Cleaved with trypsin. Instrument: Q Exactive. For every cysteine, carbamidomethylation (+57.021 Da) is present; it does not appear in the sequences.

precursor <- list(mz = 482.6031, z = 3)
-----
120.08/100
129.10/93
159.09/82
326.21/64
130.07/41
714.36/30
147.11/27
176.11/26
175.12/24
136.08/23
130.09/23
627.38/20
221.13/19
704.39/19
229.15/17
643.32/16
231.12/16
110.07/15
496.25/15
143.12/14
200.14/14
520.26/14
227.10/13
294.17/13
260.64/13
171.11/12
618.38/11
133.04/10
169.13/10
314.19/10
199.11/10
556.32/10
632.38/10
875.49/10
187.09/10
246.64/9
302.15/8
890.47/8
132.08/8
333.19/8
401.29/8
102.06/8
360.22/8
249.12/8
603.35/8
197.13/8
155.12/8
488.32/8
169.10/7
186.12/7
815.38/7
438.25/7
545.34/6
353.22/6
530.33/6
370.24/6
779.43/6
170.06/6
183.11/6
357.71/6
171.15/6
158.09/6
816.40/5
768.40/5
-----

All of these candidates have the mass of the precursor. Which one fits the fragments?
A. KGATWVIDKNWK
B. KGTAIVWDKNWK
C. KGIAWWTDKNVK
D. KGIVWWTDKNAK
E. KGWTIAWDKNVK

Option C. Counting the matched b and y ions gives 3 for A, 3 for B, 9 for C, 2 for D and 5 for E.

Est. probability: 99%
Explained peaks:
129.10 → y1-18
130.09 → y1-17
147.11 → y1
159.09 → immonium W
169.10 → b2-17
186.12 → b2
229.15 → y2-17
353.22 → b4-17
360.22 → y3
370.24 → b4
488.32 → y4
556.32 → b5
603.35 → y5
704.39 → y6
890.47 → y7